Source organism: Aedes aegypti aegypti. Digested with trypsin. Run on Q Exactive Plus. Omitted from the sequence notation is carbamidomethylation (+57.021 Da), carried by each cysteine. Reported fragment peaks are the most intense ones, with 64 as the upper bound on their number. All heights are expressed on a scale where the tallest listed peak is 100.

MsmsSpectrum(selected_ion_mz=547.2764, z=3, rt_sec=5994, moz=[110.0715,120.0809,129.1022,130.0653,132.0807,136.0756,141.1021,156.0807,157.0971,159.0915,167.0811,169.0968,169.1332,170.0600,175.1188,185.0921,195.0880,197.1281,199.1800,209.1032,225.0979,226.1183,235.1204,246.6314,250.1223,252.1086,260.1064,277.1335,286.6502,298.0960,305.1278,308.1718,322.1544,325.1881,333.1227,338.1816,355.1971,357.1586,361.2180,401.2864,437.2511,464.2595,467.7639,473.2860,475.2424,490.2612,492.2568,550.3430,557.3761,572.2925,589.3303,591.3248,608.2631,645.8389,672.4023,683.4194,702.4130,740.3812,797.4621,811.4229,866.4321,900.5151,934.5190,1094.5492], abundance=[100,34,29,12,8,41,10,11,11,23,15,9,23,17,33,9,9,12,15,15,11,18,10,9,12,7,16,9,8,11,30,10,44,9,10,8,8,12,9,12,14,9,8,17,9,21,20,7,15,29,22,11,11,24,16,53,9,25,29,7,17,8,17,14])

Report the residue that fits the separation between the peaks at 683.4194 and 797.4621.
The separation is 114.0427, consistent with asparagine (N) at residue mass 114.0429.

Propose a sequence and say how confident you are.
WYPVCHNPLNLAR, probability 0.99

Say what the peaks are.
110.0715 is imm(H) | 683.4194 is y6 | 322.1544 is a2 | 136.0756 is imm(Y) | 175.1188 is y1 | 797.4621 is y7 | 645.8389 is y11++ | 159.0915 is imm(W) | 473.2860 is y4 | 934.5190 is y8 | 1094.5492 is y9 | 357.1586 is int(PVC) | 608.2631 is int(PVCHN) | 325.1881 is int(NPL) | 467.7639 is y8++

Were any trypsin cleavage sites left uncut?
It has none.

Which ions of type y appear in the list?
y1, y4, y6, y7, y8, y9 and y11.

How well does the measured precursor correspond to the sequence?
m/z (calc) = 547.2769; error = -0.9 ppm.

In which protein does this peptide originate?
limulus clotting factor C (AaeL_AAEL016971, J9HJ91), residues 209 to 221; it is shared, with other genes numbering 1.